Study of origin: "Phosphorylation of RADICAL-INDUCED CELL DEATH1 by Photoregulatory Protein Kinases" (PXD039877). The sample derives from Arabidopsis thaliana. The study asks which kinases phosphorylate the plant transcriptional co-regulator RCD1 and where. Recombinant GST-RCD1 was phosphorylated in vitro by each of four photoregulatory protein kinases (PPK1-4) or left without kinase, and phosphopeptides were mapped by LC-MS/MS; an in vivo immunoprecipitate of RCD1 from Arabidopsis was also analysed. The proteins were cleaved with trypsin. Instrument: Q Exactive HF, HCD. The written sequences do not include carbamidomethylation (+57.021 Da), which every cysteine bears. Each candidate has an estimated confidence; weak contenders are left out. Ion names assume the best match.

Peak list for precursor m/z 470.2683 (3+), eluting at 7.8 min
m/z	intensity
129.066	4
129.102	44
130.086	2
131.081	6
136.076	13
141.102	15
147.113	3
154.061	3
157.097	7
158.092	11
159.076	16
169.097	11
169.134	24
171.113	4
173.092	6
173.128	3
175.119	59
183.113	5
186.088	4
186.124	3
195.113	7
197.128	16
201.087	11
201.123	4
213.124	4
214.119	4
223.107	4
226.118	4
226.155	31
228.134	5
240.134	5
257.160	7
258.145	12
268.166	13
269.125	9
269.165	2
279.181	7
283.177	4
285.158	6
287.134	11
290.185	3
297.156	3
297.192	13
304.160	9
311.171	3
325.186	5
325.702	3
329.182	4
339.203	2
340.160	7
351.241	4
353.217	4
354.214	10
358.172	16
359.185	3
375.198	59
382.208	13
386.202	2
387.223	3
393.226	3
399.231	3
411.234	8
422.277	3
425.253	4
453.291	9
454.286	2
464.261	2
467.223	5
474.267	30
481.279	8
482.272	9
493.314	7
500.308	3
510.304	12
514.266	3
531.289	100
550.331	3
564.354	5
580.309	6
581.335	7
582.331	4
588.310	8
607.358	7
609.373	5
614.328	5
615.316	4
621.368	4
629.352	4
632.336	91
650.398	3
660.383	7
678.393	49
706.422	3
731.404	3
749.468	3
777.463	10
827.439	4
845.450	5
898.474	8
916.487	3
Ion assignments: y1 +R at 175.119 | y2 +E at 304.160 | y3 +A at 375.198 | y4 +V at 474.267 | y5 +G at 531.289 | y6 +T at 632.336 | y7 +V at 731.404 | y9 +GG at 845.450 | y10 +A at 916.487 | b2 +AP at 169.097 | b3 +K at 297.192 | b5 +PV at 493.314 | b6 +A at 564.354 | b7 +G at 621.368 | b8 +G at 678.393 | b9 +V at 777.463 | y1-NH3 at 158.092 | y2-NH3 at 287.134 | y3-NH3 at 358.172 | y5-NH3 at 514.266 | y6-H2O at 614.328 | y8-NH3^2 at 386.202 | y9-H2O at 827.439 | y10-H2O at 898.474 | b3-H2O at 279.181 | b8-H2O at 660.383 | a2 at 141.102 | a8 at 650.398 | a9 at 749.468 | precursor-H2O^3 at 464.261 | internal AG at 129.066 | internal GV-CO at 129.102 | internal TG-CO at 131.081 | internal GV at 157.097 | internal TG at 159.076 | internal PV-CO at 169.134 | internal VA at 171.113 | internal AE-CO at 173.092 | internal VT-CO at 173.128 | internal VT-H2O at 183.113 | internal AGG at 186.088 | internal PV at 197.128 | internal AE at 201.087 | internal VT at 201.123 | internal GGV at 214.119 | internal PK at 226.155 | internal VAG at 228.134 | internal GVT-H2O at 240.134 | internal GVT at 258.145 | internal PVA at 268.166 | internal VAGG at 285.158 | internal PVAG at 325.186 | internal TGVA at 329.182 | internal PVAGG at 382.208 | internal PKPV at 422.277 | internal PVAGGV at 481.279 | internal PKPVAG at 550.331
Sequence: APKPVAGGVTGVAER
How sure: firm, 99%
Mods: none; Cleavages seen: 12 of 14; Neutral mass: 1407.783 Da; Order not shown by the fragments: A1-P2, P4-V5